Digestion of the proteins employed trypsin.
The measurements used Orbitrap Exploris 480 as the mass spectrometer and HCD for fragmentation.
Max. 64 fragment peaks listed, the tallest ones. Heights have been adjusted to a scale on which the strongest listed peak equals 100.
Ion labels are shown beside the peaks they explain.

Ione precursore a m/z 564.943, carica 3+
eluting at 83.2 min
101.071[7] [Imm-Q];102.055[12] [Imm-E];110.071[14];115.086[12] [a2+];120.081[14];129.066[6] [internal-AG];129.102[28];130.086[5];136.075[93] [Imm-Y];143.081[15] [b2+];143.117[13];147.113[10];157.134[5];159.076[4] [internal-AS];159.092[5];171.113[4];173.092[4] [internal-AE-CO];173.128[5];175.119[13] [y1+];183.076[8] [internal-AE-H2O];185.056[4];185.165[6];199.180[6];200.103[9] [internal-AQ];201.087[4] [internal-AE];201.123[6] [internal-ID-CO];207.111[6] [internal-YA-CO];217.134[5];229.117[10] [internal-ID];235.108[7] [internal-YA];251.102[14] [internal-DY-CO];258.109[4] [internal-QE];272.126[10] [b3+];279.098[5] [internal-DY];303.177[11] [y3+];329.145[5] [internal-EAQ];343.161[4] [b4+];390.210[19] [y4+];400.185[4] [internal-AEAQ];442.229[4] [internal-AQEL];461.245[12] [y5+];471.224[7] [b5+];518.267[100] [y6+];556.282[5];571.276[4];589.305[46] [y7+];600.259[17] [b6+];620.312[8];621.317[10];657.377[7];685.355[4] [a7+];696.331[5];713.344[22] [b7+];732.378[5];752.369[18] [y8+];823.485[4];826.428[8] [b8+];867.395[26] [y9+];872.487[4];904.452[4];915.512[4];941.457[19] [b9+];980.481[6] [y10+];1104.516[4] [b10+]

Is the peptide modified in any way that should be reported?
No modification to report.

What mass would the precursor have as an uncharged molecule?
By the relation M = (m/z − 1.00728) × 3, M is 1691.807 Da.

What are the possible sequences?
1) AAEAQELIDYAGASGAR (confidence 0.99)

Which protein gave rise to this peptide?
Xylose isomerase-like TIM barrel domain-containing protein (pRL110624, Q1M5B1, Rhizobium johnstonii), residues 81 to 97; it is shared, with other genes numbering 1.